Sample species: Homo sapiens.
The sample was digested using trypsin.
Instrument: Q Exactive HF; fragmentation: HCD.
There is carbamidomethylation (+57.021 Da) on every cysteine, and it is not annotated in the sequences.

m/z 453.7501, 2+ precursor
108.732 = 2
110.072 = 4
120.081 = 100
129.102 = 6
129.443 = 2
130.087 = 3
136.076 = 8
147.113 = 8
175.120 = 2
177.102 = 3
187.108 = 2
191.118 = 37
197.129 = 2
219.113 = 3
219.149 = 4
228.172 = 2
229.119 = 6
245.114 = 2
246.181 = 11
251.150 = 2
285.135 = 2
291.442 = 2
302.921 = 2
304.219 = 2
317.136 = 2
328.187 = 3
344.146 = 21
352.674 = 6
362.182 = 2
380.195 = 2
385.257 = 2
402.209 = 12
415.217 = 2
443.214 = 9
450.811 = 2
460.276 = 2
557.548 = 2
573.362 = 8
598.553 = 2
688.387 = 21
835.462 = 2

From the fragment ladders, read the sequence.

The precursor appears at m/z 453.7501 with charge 2+; its neutral mass is 905.486 Da.

y series, read from the C-terminus, beginning at water plus a proton (19.018):
y1 147.113: +128.095 = K
y2 246.181: +99.068 = V
y4 460.276: +214.095 = possibly D + V (order not shown)
y5 573.362: +113.086 = L/I
y6 688.387: +115.025 = D
y7 835.462: +147.075 = F
Going from the last y ion to the whole peptide (MH+): 71.03 = A

Result: AFDL{214.095}VK, incomplete where a mass is shown. I and L are not distinguished.

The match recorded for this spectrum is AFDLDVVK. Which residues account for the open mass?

Gap 214.095 -> DV (214.095)
Whole peptide: calculated 905.486 Da, measured 905.486.

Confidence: 99%
Explained peaks: imm F (120.081), y1-H2O (129.102), y1-NH3 (130.087), y1 (147.113), a2 (191.118), b2 (219.113), y2-H2O (228.172), int(DL) (229.119), y2 (246.181), int(LDV) (328.187), int(DLD) (344.146), int(DLDV) (443.214), y4 (460.276), y5 (573.362), y6 (688.387), y7 (835.462)